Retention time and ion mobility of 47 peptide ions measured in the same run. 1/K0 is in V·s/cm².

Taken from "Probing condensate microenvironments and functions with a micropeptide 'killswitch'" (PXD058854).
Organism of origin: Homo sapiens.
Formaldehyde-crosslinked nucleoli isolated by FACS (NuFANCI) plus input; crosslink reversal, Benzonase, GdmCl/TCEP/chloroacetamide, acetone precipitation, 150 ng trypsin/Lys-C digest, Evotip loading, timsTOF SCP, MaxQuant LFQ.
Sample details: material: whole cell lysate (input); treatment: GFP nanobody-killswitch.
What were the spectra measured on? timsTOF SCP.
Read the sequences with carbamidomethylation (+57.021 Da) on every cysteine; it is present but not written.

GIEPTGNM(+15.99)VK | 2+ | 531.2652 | 20.8 min | 0.844
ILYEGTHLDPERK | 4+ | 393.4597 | 21.7 min | 0.710
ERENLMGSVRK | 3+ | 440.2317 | 14.4 min | 0.747
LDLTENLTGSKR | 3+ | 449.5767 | 27.8 min | 0.738
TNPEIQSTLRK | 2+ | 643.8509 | 16.5 min | 0.945
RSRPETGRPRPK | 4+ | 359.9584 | 10.0 min | 0.714
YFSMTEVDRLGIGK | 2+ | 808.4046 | 40.6 min | 1.100
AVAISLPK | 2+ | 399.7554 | 30.7 min | 0.743
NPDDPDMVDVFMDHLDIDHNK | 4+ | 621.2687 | 51.5 min | 0.847
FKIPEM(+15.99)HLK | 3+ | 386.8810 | 32.5 min | 0.706
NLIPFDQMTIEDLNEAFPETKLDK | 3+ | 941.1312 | 59.1 min | 1.004
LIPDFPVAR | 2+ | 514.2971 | 39.3 min | 0.843
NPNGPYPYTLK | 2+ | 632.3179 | 26.6 min | 0.936
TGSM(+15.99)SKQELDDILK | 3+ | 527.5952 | 32.6 min | 0.789
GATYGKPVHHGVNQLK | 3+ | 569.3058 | 11.8 min | 0.888
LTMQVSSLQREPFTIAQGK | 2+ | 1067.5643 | 40.6 min | 1.280
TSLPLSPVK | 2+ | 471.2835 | 30.6 min | 0.811
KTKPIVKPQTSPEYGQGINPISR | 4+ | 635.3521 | 23.8 min | 0.933
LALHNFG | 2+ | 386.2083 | 27.0 min | 0.742
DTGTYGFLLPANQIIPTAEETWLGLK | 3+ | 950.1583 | 63.4 min | 1.183
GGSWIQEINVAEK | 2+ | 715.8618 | 40.0 min | 0.970
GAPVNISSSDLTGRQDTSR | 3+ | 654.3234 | 25.7 min | 0.865
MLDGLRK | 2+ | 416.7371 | 16.8 min | 0.780
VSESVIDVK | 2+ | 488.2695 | 23.8 min | 0.802
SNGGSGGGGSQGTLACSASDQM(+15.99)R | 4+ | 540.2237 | 13.9 min | 0.791
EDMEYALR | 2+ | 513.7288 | 24.7 min | 0.853
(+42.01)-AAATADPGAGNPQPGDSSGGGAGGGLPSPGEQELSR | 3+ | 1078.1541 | 33.0 min | 1.066
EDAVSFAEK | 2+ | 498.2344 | 20.6 min | 0.825
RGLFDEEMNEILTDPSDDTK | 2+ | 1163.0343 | 46.1 min | 1.257
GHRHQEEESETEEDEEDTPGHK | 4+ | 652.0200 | 10.8 min | 0.891
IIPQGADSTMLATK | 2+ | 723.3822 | 29.4 min | 0.993
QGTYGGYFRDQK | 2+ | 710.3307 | 18.6 min | 0.996
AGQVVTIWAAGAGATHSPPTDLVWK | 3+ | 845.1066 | 48.1 min | 0.971
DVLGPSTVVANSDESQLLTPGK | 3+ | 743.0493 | 42.7 min | 0.972
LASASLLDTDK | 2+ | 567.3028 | 27.7 min | 0.899
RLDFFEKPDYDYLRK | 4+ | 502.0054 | 36.1 min | 0.793
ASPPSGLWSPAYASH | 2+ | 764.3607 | 35.7 min | 1.006
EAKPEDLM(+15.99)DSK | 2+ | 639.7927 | 18.5 min | 0.930
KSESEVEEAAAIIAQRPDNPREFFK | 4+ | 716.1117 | 42.2 min | 0.951
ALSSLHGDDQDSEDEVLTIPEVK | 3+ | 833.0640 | 40.1 min | 1.038
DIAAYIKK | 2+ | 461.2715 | 23.8 min | 0.805
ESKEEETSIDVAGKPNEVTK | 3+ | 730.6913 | 18.6 min | 1.007
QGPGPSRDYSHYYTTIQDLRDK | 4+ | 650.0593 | 30.6 min | 0.903
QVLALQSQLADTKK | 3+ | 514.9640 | 28.8 min | 0.841
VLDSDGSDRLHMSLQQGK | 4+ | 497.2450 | 25.5 min | 0.820
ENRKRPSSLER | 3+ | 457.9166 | 10.5 min | 0.747
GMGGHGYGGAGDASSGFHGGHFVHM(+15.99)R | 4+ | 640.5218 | 22.0 min | 0.912